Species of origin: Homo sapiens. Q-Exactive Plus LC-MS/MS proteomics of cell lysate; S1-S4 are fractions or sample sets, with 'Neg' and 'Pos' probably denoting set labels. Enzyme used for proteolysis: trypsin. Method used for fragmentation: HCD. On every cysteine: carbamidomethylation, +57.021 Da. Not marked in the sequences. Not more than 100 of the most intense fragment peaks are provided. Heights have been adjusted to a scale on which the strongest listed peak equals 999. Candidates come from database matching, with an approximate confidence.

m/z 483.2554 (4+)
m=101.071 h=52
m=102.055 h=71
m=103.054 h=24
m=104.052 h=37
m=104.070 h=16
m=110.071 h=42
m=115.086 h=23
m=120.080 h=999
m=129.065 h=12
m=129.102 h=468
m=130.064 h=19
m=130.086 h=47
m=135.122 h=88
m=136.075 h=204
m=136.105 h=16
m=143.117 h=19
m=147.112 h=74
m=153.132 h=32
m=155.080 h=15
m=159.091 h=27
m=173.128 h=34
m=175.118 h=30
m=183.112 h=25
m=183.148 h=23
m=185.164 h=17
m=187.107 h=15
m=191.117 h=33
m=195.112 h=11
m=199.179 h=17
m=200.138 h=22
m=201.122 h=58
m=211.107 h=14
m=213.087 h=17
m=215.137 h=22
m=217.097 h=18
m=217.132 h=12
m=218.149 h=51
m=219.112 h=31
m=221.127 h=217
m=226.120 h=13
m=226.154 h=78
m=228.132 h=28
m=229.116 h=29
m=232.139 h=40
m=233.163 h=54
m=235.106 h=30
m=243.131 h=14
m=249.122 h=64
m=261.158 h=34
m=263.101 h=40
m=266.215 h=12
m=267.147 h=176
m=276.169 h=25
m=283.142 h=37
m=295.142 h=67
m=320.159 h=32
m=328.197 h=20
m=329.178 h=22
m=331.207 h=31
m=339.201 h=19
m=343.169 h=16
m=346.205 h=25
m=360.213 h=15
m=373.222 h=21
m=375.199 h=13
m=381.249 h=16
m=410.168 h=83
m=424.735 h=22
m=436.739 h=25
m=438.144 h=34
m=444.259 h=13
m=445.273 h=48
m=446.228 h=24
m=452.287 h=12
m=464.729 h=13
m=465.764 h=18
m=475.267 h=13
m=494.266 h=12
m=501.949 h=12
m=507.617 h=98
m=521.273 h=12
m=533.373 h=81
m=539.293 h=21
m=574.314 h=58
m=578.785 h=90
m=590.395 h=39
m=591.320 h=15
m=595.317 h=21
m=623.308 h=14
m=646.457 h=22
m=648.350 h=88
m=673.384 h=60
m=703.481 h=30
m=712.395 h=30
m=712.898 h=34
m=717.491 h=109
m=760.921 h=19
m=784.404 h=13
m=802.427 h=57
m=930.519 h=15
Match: FFDPKFAFKEVEVQAK [99%]
Molecular formula: C94H136N20O24
Explained intensity: 61%
Bonds covered: 13 of 15
Protein: pre-rRNA 2'-O-ribose RNA methyltransferase FTSJ3 (FTSJ3, Q8IY81)
Position in protein: 210-225
Measured neutral mass: 1928.992 Da
Interpreted peaks: imm. Q 101.071 | imm. E 102.055 | imm. F 120.080 | y1-18 129.102 | y1-17 130.086 | y1 147.112 | int(FA-28) 191.117 | y2-18 200.138 | y2-17 201.122 | int(EV-18) 211.107 | int(DP) 213.087 | y2 218.149 | int(FA) 219.112 | int(PK) 226.154 | int(VQ) 228.132 | int(EV) 229.116 | int(FD-28) 235.106 | int(FD) 263.101 | a2 267.147 | int(KF) 276.169 | b2 295.142 | y3-18 328.197 | y3-17 329.178 | y3 346.205 | int(PKF) 373.222 | b3 410.168 | int(PKFA) 444.259 | y4 445.273 | y8^2 465.764 | y12^3 475.267 | y13^3 507.617 | y9^2 539.293 | y5 574.314 | y11^2 648.350 | y6 673.384 | y12^2 712.395 | y12^2 M+1 712.898 | y13^2 760.921 | y7 802.427 | y8 930.519